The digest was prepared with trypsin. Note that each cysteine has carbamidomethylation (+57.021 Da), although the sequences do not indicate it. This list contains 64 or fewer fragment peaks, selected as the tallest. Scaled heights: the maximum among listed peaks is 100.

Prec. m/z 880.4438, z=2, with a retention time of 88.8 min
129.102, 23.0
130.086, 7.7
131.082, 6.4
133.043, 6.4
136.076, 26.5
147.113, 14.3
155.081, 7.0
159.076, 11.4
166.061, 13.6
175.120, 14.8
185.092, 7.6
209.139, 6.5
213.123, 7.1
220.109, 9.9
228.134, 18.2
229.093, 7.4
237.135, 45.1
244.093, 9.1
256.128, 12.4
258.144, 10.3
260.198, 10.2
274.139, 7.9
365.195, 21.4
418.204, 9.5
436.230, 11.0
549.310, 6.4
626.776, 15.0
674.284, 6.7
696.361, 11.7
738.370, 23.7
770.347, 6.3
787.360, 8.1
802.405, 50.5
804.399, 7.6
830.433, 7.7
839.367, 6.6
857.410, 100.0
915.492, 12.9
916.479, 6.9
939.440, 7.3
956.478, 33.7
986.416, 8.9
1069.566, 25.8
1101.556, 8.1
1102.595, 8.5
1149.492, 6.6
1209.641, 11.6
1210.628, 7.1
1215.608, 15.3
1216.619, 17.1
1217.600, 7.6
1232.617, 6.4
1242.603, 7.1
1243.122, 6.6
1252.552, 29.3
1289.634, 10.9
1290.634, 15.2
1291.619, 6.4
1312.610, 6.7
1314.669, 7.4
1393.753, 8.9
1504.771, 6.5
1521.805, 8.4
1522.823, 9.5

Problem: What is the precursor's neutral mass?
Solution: 1758.873 Da, from (m/z − 1.00728) × 2.

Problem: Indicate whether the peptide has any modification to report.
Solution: No modification to report.

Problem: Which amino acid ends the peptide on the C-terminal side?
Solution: Residue: arginine (R).

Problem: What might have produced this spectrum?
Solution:
1. LNENGYIVPGLGDAGDR | 0.90

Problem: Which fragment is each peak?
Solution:
mz,ion
175.120,y1
418.204,y4
857.410,y9
956.478,y10
1069.566,y11
1232.617,y12
1289.634,y13
228.134,b2
804.399,b7
939.440,y10-NH3
1215.608,y12-NH3
674.284,b6-NH3
787.360,b7-NH3
1209.641,b12-H2O
244.093,internal GDA
136.076,immonium Y
1216.619,y12-NH3 13C
1290.634,y13 13C